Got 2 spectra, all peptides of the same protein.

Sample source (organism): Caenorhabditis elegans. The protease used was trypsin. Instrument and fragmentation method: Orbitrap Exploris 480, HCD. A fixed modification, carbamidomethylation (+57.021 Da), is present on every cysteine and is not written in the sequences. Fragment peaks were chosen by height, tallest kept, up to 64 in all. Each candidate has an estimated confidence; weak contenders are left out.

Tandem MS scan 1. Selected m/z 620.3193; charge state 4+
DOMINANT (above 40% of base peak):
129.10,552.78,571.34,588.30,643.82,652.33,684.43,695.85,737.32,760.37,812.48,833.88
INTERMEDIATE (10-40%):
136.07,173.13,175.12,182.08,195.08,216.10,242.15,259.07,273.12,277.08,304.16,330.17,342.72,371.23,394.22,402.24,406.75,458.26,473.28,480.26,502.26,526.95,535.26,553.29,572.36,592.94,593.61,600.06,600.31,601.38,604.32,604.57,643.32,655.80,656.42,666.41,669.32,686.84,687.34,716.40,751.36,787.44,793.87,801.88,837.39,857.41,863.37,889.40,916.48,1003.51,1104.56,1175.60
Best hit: KLESLLQM[Oxidation]ESQATSEADKAQVR
How sure: very strong, 99%
Peak identities: b10^2+ 588.30, b5 571.34, y13^2+ 695.85, b6 684.43, y14^2+ 760.37, y10^2+ 552.78, b11-17^2+ 643.82, b7 812.48, y15^2+ 833.88, b11^2+ 652.33, y10 1104.56, y9 1003.51, y4 473.28, y14-18^2+ 751.36, b10 1175.60, y5 601.38, y7 787.44, b8^2+ 480.26, SQ internal 216.10, y9^2+ 502.26, y16-17^2+ 889.40, b11-18^2+ 643.32, y1 175.12, M[Oxidation]E internal 277.08, y15-64^2+ 801.88, M[Oxidation]E-18 internal 259.07, parent-64^4+ isotope 604.57, y6 716.40, parent-64^4+ 604.32, b7^2+ 406.75, y8 916.48, b3 371.23, b6-18 666.41, y13-18^2+ isotope 687.34, b6^2+ 342.72, y3 402.24, LQ internal 242.15, LES internal 330.17, y7^2+ 394.22, b18^3+ 669.32, b4 458.26, y13-18^2+ 686.84

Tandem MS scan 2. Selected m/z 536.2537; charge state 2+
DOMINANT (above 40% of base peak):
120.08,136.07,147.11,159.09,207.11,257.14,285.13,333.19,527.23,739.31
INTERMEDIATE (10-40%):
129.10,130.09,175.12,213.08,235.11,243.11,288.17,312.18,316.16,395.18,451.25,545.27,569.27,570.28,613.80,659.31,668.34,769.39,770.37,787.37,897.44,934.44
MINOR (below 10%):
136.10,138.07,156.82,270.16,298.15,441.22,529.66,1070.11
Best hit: HFQNPDWK
How sure: very strong, 99%
Peak identities: y2 333.19, b6 739.31, b2 285.13, F immonium 120.08, W immonium 159.09, a2 257.14, b4 527.23, y1 147.11, y1-18 129.10, y7 934.44, y4 545.27, b3-18 395.18, y1-17 130.09, PD internal 213.08, y6 787.37, y2-17 316.16, y5 659.31, QN internal 243.11

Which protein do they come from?
Importin N-terminal domain-containing protein (imb-1, Q9BIB8).

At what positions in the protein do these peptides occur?
HFQNPDWK (380-387), KLESLLQMESQATSEADKAQVR (565-586).

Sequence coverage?
30 of 896 amino acid residues (3%).